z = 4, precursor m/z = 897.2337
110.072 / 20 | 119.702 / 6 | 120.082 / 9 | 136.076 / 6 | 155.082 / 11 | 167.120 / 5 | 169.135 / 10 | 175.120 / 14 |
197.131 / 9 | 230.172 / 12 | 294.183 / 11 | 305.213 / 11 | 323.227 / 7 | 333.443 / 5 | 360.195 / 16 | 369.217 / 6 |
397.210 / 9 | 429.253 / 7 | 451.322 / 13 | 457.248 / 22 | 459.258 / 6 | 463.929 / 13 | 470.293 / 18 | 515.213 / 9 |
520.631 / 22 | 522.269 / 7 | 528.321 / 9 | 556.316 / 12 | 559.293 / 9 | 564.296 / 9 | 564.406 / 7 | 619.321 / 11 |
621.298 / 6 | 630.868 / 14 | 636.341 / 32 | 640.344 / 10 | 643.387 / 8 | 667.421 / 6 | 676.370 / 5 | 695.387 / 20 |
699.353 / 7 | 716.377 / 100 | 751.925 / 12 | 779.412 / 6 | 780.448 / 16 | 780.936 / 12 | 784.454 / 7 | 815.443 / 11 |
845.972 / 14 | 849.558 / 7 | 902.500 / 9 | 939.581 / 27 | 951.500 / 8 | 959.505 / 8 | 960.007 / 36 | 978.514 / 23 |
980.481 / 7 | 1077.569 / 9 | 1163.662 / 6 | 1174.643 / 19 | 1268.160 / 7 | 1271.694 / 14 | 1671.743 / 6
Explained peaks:
* 175.120 = y1+
* 522.269 = y4+
* 619.321 = y5+
* 716.377 = y6+
* 815.443 = y7+
* 978.514 = y8+
* 1077.569 = y9+
* 1174.643 = y10+
* 1271.694 = y11+
* 636.341 = y11++
* 939.581 = b3+
* 470.293 = b3++
* 630.868 = b6++
* 695.387 = b7++
* 463.929 = b7+++
* 751.925 = b8++
* 780.448 = b9++
* 520.631 = b9+++
* 845.972 = b10++
* 902.500 = b11++
* 960.007 = b12++
* 640.344 = b12+++
* 699.353 = y6-NH3+
* 951.500 = b12-NH3++
* 155.082 = internal PG
* 169.135 = internal PV-CO
* 197.131 = internal PV
* 294.183 = internal PPV
* 360.195 = internal PVY
* 397.210 = internal PGLE
* 457.248 = internal PPVY
* 556.316 = internal PPVYV
* 621.298 = internal PSHELG
* 110.072 = immonium H
* 136.076 = immonium Y
Likeliest peptide: [+304.2071]-SK[+304.2071]DPSHELGMLDPGLEPPVYVPPPSYR
Assignment confidence: 99%
Modifications: a TMTpro tag on the N-terminus and a TMTpro tag on K2
Molecular formula: C151[13C]14H255N35[15N]4O47S
Monoisotopic mass: 3584.8834 Da
Bond coverage: 17 of 26
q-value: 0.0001
Source protein: Junctional cadherin 5-associated protein (Jcad, Q5DTX6)
Precursor neutral mass: 3584.906 Da

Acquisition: The sample was prepared from Mus musculus. Experimental condition: material: medial prefrontal cortex. Peptides were generated by digestion with trypsin. The mass spectrometer used for acquisition was Orbitrap Fusion Lumos.